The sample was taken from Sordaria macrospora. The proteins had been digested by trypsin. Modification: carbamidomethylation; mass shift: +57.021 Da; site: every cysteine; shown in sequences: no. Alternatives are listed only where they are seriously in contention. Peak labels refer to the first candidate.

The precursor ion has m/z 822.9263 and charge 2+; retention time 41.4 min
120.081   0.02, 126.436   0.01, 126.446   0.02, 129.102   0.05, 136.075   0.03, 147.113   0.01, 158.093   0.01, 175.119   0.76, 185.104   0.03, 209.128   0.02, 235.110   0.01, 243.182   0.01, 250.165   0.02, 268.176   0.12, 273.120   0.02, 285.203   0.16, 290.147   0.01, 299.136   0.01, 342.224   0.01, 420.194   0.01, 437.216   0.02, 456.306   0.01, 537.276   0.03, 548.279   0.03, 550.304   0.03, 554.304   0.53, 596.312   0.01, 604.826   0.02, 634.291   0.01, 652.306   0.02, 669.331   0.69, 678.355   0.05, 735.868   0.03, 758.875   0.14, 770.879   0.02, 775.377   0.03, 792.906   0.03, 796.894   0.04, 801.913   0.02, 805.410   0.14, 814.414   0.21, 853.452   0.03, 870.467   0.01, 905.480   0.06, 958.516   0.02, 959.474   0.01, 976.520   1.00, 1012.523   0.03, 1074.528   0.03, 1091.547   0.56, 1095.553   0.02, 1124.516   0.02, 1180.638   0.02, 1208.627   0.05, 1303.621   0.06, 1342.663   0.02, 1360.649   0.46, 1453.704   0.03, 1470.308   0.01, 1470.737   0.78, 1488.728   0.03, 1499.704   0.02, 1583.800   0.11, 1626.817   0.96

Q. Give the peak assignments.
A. y1 = 175.119 | y2 = 290.147 | y3 = 437.216 | y4 = 550.304 | y5 = 678.355 | y7 = 905.480 | y8 = 976.520 | y9 = 1091.547 | y11 = 1303.621 | y12 = 1360.649 | y13^2+ = 758.875 | b2 = 285.203 | b3 = 342.224 | b5 = 554.304 | b6 = 669.331 | b8 = 853.452 | b10 = 1095.553 | b10^2+ = 548.279 | b11 = 1208.627 | b11^2+ = 604.826 | b13 = 1470.737 | b13^2+ = 735.868 | y1-NH3 = 158.093 | y2-NH3 = 273.120 | y6-NH3 = 775.377 | y8-H2O = 958.516 | y9-NH3 = 1074.528 | b2-NH3 = 268.176 | b5-NH3 = 537.276 | b11-NH3^2+ = 596.312 | b13-NH3 = 1453.704 | a11 = 1180.638 | prec-NH3^2+ = 814.414 | Imm-F = 120.081

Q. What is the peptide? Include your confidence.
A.
* KRGPDDALNQLFDR - high, 99%

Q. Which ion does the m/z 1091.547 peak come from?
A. The peak at m/z 1091.547 belongs to y9, i.e. the last 9 residues (DALNQLFDR), charge 1+.

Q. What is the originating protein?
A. Defective in cullin neddylation protein (SMACR_02077, A0A8S8ZXG9), residues 146 to 159.